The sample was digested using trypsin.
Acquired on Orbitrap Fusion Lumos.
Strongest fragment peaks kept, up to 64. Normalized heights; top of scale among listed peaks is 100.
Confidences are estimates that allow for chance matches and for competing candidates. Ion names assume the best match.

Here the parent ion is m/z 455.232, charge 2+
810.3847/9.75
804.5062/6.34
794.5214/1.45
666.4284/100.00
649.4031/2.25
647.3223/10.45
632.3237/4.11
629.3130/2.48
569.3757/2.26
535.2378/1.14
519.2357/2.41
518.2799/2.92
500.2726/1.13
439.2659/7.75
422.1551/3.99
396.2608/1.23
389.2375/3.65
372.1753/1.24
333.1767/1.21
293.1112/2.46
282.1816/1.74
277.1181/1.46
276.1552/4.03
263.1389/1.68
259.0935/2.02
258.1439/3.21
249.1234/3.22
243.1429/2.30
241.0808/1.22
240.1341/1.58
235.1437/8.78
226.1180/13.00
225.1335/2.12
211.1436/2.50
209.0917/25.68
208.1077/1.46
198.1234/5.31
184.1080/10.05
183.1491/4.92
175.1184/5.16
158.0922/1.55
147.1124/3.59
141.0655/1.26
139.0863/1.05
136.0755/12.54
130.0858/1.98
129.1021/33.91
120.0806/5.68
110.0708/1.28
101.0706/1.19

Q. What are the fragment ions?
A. y1 147.1124, y2 276.1552, y3 389.2375, y4 518.2799, y5 647.3223, y6 810.3847, b2 263.1389, y1-18 129.1021, y1-17 130.0858, y2-18 258.1439, y4-18 500.2726, y5-18 629.3130, a2 235.1437, immonium Y 136.0755

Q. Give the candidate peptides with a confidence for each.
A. VYEEIEK (confident)